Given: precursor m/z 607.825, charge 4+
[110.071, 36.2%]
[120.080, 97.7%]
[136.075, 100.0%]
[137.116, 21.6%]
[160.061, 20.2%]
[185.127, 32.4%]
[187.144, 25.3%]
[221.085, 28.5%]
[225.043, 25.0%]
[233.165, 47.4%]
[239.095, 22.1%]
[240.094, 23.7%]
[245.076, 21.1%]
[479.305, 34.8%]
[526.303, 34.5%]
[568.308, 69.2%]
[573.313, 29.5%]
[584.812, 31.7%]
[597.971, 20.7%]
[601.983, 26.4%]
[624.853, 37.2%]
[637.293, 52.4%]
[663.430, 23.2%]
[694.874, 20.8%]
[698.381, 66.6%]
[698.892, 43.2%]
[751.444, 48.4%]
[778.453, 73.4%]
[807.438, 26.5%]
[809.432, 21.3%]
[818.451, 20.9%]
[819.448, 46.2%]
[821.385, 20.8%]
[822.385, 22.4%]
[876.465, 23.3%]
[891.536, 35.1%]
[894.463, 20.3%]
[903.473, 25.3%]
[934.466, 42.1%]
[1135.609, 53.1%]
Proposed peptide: VAEEHAPSIVFIDEIDAIGTK[Label:13C(6)15N(2)]R[Label:13C(6)15N(4)]
Confidence in the match: 0.99
Other possibilities: none
Modifications: a heavy SILAC label on K21 and a heavy SILAC label on R22; Molecular formula: C95[13C]12H172N22[15N]6O35; Calculated monoisotopic mass: 2427.2765 Da; Intensity explained: 47%; Backbone bonds with an ion: 11 of 21; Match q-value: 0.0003; Observed mass: 2427.271 Da; Residues the ladder does not order: V1-A6, P7-S8, D13-E14, A17-I18, G19-K21
Fragment assignments: 120.080 [imm(F)], 778.453 [y7], 568.308 [y10++], 698.381 [y12++], 1135.609 [y10], 637.293 [b6], 934.466 [b9], 624.853 [y11++], 110.071 [imm(H)], 891.536 [y8], 479.305 [y4], 185.127 [y1], 663.430 [y6], 245.076 [internal DE], 821.385 [b8]

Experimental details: Sample species: Homo sapiens. Conditions of this sample: strain: PC-3; material: cells; extract: streptavidin pull-down of APEX-biotinylated proteins; silac mix: light empty-vector APEX control and heavy APEX-G3BP1. The proteins had been digested by trypsin. Data were collected with HCD fragmentation on Orbitrap Fusion Lumos.